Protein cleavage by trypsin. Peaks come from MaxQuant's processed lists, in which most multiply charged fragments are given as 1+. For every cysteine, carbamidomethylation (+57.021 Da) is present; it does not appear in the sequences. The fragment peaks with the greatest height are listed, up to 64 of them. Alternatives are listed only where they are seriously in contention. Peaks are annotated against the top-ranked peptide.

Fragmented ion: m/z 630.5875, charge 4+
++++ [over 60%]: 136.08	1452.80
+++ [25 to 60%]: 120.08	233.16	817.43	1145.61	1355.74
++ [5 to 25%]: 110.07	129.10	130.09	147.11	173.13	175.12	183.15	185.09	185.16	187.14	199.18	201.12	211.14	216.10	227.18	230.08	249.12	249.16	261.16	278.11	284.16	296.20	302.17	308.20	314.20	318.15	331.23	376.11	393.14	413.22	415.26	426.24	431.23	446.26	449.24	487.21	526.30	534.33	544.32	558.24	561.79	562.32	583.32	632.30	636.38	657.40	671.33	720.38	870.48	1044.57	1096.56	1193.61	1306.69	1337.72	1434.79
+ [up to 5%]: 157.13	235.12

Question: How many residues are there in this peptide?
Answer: Residue count: 22.

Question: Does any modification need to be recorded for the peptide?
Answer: No modifications to list.

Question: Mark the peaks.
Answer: y1 (147.11) | y3 (331.23) | y4 (446.26) | y5 (583.32) | y6 (720.38) | y7 (817.43) | y9 (1044.57) | y10 (1145.61) | y12 (1355.74) | y13 (1452.80) | b2 (261.16) | b4 (449.24) | b5 (562.32) | y1-H2O (129.10) | y1-NH3 (130.09) | y3-NH3 (314.20) | y12-H2O (1337.72) | y13-H2O (1434.79) | b4-H2O (431.23) | b5-H2O (544.32) | b6-H2O (657.40) | a2 (233.16) | int. SL-CO (173.13) | int. PI-CO (183.15) | int. LI-CO (199.18) | int. SL (201.12) | int. PI (211.14) | int. TN (216.10) | int. LI (227.18) | int. ND (230.08) | int. PH (235.12) | int. FT (249.12) | int. YN (278.11) | int. TSL-H2O (284.16) | int. TSL (302.17) | int. PPI (308.20) | int. YND (393.14) | int. TSLI (415.26) | int. PITN (426.24) | int. PHHD (487.21) | int. PHHDA (558.24) | int. PPITNI (636.38) | int. PHHDAL (671.33) | imm(H) (110.07) | imm(F) (120.08) | imm(Y) (136.08)

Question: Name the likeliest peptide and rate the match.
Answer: IFTSLIYNDPPITNIPHHDALK, confident, 99%

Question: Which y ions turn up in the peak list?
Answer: y1, y3, y4, y5, y6, y7, y9, y10, y12 and y13.

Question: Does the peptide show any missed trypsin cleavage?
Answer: The peptide contains none.